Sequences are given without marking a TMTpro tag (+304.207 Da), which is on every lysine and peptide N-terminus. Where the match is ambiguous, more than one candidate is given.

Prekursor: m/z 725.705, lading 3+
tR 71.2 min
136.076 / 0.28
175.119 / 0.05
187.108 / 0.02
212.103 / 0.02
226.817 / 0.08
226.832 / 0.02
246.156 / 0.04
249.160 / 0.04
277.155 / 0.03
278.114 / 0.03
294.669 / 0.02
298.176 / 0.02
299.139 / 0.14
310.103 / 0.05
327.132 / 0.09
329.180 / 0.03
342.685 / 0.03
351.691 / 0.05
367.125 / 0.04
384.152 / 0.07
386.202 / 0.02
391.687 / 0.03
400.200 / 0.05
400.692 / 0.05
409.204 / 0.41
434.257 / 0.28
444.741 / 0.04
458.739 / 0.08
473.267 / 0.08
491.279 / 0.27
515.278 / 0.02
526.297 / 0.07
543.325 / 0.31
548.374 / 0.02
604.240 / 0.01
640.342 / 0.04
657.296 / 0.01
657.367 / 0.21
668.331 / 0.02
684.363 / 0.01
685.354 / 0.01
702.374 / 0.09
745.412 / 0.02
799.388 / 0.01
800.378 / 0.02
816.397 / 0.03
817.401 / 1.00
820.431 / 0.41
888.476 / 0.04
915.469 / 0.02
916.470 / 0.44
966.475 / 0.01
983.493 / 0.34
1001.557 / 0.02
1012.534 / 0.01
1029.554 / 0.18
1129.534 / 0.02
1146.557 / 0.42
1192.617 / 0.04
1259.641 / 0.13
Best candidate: EGPNDVIYYYNPSIAR, 0.99
Theoretical neutral mass: 2174.0969 Da
Matched intensity: 82%
Cleavages seen: 12 of 15
Species: Bdellovibrio bacteriovorus
Neutral mass: 2174.093 Da
Fragment ions:
817.401 → b5
916.470 → b6
1146.557 → y9
820.431 → y7
983.493 → y8
543.325 → y5
136.076 → Imm-Y
434.257 → b1
491.279 → b2
657.367 → y6
1029.554 → b7
299.139 → int YY-CO
1259.641 → y10
702.374 → b4
327.132 → int YY
473.267 → b2-H2O
384.152 → int GPND
526.297 → y5-NH3
175.119 → y1
1192.617 → b8
640.342 → y6-NH3
249.160 → int IY-CO
246.156 → y2
888.476 → a6
277.155 → int IY
278.114 → int YN
212.103 → int PN
298.176 → int PSI
1001.557 → a7
800.378 → b5-NH3
1129.534 → y9-NH3
684.363 → b4-H2O
799.388 → b5-H2O
685.354 → b4-NH3
604.240 → int YYYN
966.475 → y8-NH3
1012.534 → b7-NH3

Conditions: Digestion enzyme: trypsin. MS used: Orbitrap Fusion Lumos.